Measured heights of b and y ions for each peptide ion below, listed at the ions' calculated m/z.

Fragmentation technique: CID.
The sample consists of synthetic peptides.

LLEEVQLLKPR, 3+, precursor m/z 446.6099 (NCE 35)
200.637(10) "y3^2"
227.175(90) "b2"
427.285(20) "y7^2"
491.806(50) "y8^2"
556.327(1000) "y9^2"
612.869(130) "y10^2"

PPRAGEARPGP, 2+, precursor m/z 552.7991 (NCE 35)
173.092(50) "y2"
195.113(30) "b2"
270.145(210) "y3"
351.214(70) "b3"
377.696(10) "y8^2"
418.230(710) "b8^2"
422.251(50) "b4"
426.246(70) "y4"
455.746(690) "y9^2"
466.757(120) "b9^2"
479.272(120) "b5"
495.267(220) "b10^2"
497.283(980) "y5"
504.273(1000) "y10^2"
608.315(770) "b6"
679.352(50) "b7"
683.347(120) "y7"
754.384(310) "y8"
835.453(100) "b8"
910.485(40) "y9"
932.506(70) "b9"
1007.538(30) "y10"

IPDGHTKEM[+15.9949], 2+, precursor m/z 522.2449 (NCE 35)
166.053(90) "y1"
211.144(30) "b2"
326.171(60) "b3"
331.152(10) "y5^2"
359.663(20) "y6^2"
383.193(20) "b4"
417.177(1000) "y7^2"
423.191(30) "y3"
439.722(90) "b8^2"
465.703(870) "y8^2"
621.299(30) "b6"
661.297(80) "y5"
718.319(140) "y6"
749.394(30) "b7"
833.346(120) "y7"
878.437(90) "b8"
930.399(20) "y8"

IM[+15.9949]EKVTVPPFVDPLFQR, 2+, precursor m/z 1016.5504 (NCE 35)
518.264(20) "b4"
617.333(60) "b5"
660.383(320) "y5"
718.380(40) "b6"
735.389(50) "b13^2"
775.410(20) "y6"
817.449(420) "b7"
874.478(10) "y7"
886.491(30) "y15^2"
914.502(20) "b8"
960.008(20) "y16^2"
1118.599(20) "y9"
1158.623(10) "b10"
1215.652(1000) "y10"
1257.691(10) "b11"
1314.720(50) "y11"
1372.718(150) "b12"
1415.768(100) "y12"
1514.837(30) "y13"

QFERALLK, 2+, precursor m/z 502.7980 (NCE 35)
147.113(173) "y1"
260.197(427) "y2"
276.134(107) "b2"
300.713(93) "y5^2"
316.661(40) "b5^2"
365.235(40) "y6^2"
373.281(160) "y3"
405.177(107) "b3"
429.745(520) "b7^2"
438.769(160) "y7^2"
444.318(107) "y4"
561.278(40) "b4"
600.419(293) "y5"
632.315(107) "b5"
729.462(480) "y6"
745.399(573) "b6"
858.483(1000) "b7"
876.530(213) "y7"

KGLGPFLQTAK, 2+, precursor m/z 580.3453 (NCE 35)
186.124(30) "b2"
218.150(80) "y2"
299.208(60) "b3"
319.198(140) "y3"
356.229(130) "b4"
357.221(30) "b7^2"
402.734(70) "y7^2"
431.245(50) "y8^2"
447.256(110) "y4"
453.282(10) "b5"
471.774(80) "b9^2"
487.787(20) "y9^2"
507.293(50) "b10^2"
516.298(20) "y10^2"
560.340(90) "y5"
600.350(50) "b6"
707.409(40) "y6"
713.434(140) "b7"
804.461(410) "y7"
841.493(160) "b8"
861.483(580) "y8"
942.541(140) "b9"
974.567(210) "y9"
1013.578(420) "b10"
1031.588(1000) "y10"

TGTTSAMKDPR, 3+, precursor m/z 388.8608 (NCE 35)
159.076(23) "b2"
260.124(11) "b3"
272.172(1000) "y2"
359.189(34) "y6^2"
447.205(773) "b9^2"
448.204(330) "b5"
453.229(11) "y8^2"
503.753(102) "y9^2"
532.264(34) "y10^2"

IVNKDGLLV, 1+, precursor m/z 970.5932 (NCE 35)
327.203(20) "b3"
455.298(50) "b4"
570.325(200) "b5"
627.346(80) "b6"
644.398(80) "y6"
740.430(680) "b7"
758.441(180) "y7"
853.514(1000) "b8"
857.509(10) "y8"

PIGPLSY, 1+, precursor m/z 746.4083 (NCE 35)
211.144(10) "b2"
269.113(40) "y2"
478.302(150) "b5"
479.250(1000) "y4"
565.334(190) "b6"